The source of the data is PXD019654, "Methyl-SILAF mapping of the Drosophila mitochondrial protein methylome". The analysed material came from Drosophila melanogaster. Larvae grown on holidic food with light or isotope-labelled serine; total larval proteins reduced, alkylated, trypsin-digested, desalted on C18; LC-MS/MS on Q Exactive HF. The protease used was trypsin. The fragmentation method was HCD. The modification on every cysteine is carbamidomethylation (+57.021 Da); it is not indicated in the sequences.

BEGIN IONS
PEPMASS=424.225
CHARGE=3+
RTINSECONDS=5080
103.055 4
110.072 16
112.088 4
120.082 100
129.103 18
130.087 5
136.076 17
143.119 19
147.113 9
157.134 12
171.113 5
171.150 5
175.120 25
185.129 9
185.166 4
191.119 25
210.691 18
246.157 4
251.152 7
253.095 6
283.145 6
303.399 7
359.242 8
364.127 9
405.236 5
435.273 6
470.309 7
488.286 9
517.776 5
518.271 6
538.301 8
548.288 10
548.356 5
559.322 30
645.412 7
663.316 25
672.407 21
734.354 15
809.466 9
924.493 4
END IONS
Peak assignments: 175.120 (y(1)); 246.157 (y(2)); 359.242 (y(3)); 488.286 (y(4)); 559.322 (y(5)); 672.407 (y(6)); 809.466 (y(7)); 405.236 (y(7)++); 924.493 (y(8)); 517.776 (y(9)-H2O++); 518.271 (y(9)-NH3++); 191.119 (a(2)); 157.134 (internal LA-CO); 185.129 (internal LA); 251.152 (internal HL); 253.095 (internal DH); 110.072 (imm H); 112.088 (imm R-NH3); 120.082 (imm F)
ID: AFQDHLAEIAR, confident
Modified residues: none | Elemental formula: C56H87N17O17 | Calculated mass: 1269.6466 Da | Intensity explained: 60% | Cleavages seen: 8 of 10 | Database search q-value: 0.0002